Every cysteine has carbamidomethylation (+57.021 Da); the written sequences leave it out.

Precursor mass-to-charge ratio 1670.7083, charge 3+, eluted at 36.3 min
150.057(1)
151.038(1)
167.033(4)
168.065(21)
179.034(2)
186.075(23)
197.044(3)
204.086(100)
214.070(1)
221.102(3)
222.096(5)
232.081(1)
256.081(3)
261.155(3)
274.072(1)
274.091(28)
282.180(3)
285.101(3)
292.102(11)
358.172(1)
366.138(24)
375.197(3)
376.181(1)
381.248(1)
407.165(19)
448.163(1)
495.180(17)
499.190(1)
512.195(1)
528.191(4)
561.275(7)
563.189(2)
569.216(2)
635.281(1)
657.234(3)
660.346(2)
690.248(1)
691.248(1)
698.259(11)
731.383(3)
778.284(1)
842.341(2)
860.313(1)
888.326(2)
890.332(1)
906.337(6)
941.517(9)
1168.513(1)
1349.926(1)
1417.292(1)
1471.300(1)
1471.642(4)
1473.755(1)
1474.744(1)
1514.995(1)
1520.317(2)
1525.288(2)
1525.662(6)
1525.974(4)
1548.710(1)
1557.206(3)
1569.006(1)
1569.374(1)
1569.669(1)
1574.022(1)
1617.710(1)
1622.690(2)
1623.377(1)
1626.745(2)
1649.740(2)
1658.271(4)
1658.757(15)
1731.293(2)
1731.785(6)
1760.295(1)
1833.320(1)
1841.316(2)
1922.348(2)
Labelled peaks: -
Proposed peptide: no confident match

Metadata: Enzyme used for proteolysis: trypsin. The fragmentation method was HCD.